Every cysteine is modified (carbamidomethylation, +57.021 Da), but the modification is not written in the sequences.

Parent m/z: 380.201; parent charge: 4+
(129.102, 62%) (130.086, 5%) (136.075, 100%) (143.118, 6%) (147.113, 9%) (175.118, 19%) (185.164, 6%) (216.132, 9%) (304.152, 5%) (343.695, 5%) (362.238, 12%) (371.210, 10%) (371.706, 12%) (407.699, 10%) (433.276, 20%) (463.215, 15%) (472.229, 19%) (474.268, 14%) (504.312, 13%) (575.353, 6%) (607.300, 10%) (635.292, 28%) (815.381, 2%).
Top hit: QFRGYYQAAASKK
Match probability: 99%
Other possibilities: none close
Elemental formula: C69H104N20O19 | Calculated mass: 1516.7787 Da | Matched intensity: 77% | Protein: Small ribosomal subunit protein uS4 (rpsD, Q88QL2) | Species: Pseudomonas putida | Stretches of unproven order: Q1-Y6, S11-K12
Peak assignments: y(1) 147.113, y(3) 362.238, y(4) 433.276, y(5) 504.312, y(6) 575.353, b(6) 815.381, b(7)(2+) 472.229, y(1)-H2O 129.102, y(1)-NH3 130.086, y(7)-NH3(2+) 343.695, b(5)-NH3 635.292, b(7)-H2O(2+) 463.215, int SK 216.132, imm. Y 136.075

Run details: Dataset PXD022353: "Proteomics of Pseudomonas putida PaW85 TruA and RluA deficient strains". The sample was sourced from Pseudomonas putida KT2440. The sample: strain: PaW85 (KT2440 isogenic); material: whole cells; genotype: rluA deletion; medium: M9 glucose + casamino acids; time: mid-log phase. Protein digestion was performed with trypsin. These spectra were measured on LTQ Orbitrap XL.